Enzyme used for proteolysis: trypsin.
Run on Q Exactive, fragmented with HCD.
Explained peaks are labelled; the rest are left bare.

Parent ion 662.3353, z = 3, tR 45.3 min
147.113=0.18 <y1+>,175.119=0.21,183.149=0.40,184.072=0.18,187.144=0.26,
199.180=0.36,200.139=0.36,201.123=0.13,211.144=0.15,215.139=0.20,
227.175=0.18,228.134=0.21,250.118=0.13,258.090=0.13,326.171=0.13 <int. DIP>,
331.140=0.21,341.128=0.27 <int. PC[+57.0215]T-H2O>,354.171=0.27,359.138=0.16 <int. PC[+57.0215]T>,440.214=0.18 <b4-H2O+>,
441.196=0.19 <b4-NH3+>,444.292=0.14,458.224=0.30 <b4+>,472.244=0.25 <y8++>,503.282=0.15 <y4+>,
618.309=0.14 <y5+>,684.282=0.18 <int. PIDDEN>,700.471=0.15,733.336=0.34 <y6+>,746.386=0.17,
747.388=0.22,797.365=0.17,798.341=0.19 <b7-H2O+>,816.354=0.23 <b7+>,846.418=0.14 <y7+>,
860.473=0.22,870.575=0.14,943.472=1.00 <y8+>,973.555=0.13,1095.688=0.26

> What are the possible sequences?
QTDIPC[+57.0215]TIIPIDDENIK (very strong, 99%)

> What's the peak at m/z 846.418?
Peak m/z 846.418 -> y7+: the last 7 residues (IDDENIK), charge 1+.

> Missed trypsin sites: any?
No.

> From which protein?
tRNA-specific 2-thiouridylase MnmA (trmU, B6EIL2), residues 324 to 340.

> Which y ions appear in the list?
y1, y4, y5, y6, y7 and y8.